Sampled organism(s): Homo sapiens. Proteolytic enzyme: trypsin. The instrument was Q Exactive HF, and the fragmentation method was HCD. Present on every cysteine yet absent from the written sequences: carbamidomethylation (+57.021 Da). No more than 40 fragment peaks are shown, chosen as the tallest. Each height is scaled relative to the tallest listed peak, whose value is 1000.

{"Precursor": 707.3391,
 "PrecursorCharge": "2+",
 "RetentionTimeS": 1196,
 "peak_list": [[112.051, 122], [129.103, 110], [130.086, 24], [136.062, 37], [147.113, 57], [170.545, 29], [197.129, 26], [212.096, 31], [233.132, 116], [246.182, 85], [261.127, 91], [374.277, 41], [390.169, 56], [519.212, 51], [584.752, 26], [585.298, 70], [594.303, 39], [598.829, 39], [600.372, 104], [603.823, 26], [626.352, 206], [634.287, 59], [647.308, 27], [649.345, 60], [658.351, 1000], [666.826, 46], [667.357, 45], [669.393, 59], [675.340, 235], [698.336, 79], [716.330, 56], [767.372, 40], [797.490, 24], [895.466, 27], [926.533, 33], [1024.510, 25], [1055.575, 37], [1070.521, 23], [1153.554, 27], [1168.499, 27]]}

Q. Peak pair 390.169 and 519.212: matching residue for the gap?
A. The observed gap, 129.043, agrees with the residue mass of glutamate (E), 129.043.

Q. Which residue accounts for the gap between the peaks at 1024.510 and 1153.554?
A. Spacing 129.044 -> glutamate (E), residue mass 129.043.

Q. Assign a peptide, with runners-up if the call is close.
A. M[Oxidation]LEEKS[Phospho]PEKVK (prob. 99%)

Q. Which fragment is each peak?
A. 129.103 y1-H2O, 130.086 y1-NH3, 147.113 y1, 197.129 b2-CH4SO, 233.132 a2, 246.182 y2, 261.127 b2, 374.277 y3, 390.169 b3, 519.212 b4, 584.752 b9^2, 585.298 b10-H3PO4^2, 600.372 y5, 634.287 b10^2, 647.308 b5, 658.351 prec-H3PO4^2, 669.393 y6-H3PO4, 675.340 prec-CH4SO^2, 698.336 prec-H2O^2, 716.330 b6-H3PO4, 767.372 y6, 797.490 y7-H3PO4, 895.466 y7, 926.533 y8-H3PO4, 1024.510 y8, 1055.575 y9-H3PO4, 1070.521 b9-H3PO4, 1153.554 y9, 1168.499 b9

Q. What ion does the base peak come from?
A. Ion: prec-H3PO4^2. m/z: 658.351. Corresponds to the whole peptide after loss of phosphoric acid.

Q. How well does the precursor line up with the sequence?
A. Computed m/z 707.3384, giving +1.0 ppm error.